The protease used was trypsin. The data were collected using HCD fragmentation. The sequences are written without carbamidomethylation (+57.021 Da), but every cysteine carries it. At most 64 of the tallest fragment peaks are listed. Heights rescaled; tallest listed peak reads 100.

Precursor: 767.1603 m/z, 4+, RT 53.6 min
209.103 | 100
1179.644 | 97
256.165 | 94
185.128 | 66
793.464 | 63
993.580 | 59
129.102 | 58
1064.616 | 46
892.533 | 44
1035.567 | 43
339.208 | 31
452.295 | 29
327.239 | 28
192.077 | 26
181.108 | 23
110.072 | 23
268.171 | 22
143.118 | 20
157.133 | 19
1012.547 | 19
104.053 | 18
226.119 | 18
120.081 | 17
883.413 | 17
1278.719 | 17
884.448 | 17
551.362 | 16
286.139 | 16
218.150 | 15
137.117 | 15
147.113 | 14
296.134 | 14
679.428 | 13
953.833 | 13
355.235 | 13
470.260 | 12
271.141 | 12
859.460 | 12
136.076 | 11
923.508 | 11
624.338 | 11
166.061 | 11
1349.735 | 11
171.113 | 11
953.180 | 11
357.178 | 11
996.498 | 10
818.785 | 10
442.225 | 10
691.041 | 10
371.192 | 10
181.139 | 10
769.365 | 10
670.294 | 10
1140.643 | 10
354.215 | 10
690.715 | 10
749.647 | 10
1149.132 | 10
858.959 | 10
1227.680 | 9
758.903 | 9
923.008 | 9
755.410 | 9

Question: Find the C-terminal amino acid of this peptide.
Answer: K, that is, lysine.

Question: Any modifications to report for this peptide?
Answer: None to report.

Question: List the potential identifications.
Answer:
1) AHSSMVGVNLPQKAGGFLMKKELNYFAK | 99%

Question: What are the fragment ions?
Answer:
104.05  imm(M)
110.07  imm(H)
120.08  imm(F)
129.10  y1-H2O
136.08  imm(Y)
147.11  y1
181.11  a2
209.10  b2
218.15  y2
256.17  VGV internal
271.14  GVN internal
296.13  b3
354.22  PQK internal
357.18  ELN internal
670.29  b7
690.72  y18 3+
755.41  y6
769.37  b8
858.96  y15 2+
859.46  y15 2+ isotope
883.41  b9
884.45  y7
923.01  y16 2+
923.51  y16 2+ isotope
953.18  y26 3+
996.50  b10
1012.55  y8
1035.57  y18 2+
1140.64  y9
1149.13  y20 2+

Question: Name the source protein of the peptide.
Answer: Phosphoglycerate kinase 1 (PGK1, P00558), residues 172 to 199.

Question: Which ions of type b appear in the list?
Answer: b2, b3, b7, b8, b9 and b10.

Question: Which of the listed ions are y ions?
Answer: y1, y2, y6, y7, y8, y9, y15, y16, y18, y20 and y26.